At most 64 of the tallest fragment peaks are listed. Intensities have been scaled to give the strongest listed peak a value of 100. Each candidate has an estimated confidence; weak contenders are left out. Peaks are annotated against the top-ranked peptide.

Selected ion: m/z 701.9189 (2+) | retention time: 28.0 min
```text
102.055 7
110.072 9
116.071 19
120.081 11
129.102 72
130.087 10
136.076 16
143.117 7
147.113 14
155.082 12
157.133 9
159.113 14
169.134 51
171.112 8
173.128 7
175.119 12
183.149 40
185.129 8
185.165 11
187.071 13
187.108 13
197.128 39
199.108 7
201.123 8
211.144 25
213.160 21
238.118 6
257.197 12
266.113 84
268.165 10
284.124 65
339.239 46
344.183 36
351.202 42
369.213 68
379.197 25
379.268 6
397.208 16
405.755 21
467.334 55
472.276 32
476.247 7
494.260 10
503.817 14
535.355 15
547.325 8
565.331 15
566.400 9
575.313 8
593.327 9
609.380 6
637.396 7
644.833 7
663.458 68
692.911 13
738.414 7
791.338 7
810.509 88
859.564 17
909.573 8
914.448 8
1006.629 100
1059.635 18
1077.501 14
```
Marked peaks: 344.183 [y3 +PVE] | 472.276 [y4 +K] | 810.509 [y7 +PLK] | 405.755 [y7++] | 909.573 [y8 +V] | 1006.629 [y9 +P] | 503.817 [y9++] | 637.396 [y12++ +GPL] | 187.071 [b2 +EG] | 284.124 [b3 +P] | 397.208 [b4 +L] | 494.260 [b5 +P] | 593.327 [b6 +V] | 266.113 [b3-H2O] | 379.197 [b4-H2O] | 476.247 [b5-H2O] | 575.313 [b6-H2O] | 102.055 [a1] | 369.213 [a4] | 565.331 [a6] | 692.911 [precursor-H2O++] | 268.165 [int GPL] | 339.239 [int PLK] | 467.334 [int PLKK] | 663.458 [int PVPLKK]
Peptide candidates:
1) EGPLPVPLKKPVE: 99%
Mass error: +0.1 ppm | Bond coverage: 8 of 12 | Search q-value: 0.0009 | Order not fixed by the main ion series: P7-K9, P11-E13

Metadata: Organisms in this study: Anaerostipes caccae and Pseudoramibacter alactolyticus. Proteins were cut into peptides with trypsin. Acquisition: HCD on Q Exactive.